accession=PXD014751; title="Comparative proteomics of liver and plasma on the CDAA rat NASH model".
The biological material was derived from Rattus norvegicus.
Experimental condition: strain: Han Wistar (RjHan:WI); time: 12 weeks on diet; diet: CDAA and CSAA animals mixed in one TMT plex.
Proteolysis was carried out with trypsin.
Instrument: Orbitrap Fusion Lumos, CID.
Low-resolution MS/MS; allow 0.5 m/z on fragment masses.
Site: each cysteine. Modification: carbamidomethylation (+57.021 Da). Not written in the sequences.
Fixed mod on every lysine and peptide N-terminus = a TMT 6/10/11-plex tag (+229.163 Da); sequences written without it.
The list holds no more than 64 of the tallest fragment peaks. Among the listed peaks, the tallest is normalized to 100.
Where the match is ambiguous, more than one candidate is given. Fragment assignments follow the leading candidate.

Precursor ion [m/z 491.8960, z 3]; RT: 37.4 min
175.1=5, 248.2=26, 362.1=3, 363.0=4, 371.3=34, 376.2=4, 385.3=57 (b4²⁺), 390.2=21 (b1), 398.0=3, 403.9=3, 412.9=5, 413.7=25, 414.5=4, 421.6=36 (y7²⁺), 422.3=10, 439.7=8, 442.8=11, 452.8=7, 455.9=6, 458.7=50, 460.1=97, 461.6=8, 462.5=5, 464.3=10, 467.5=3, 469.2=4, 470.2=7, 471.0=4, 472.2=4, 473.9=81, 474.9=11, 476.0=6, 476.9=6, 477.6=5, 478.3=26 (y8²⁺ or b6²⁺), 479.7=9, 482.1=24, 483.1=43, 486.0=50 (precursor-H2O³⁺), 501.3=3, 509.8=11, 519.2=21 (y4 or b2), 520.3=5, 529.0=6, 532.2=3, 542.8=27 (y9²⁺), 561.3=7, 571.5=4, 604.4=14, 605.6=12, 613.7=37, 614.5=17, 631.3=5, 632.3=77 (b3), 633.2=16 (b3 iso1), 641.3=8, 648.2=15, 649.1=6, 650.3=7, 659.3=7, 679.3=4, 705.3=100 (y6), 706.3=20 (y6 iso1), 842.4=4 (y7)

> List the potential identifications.
1. CEIHADPCRS, 98%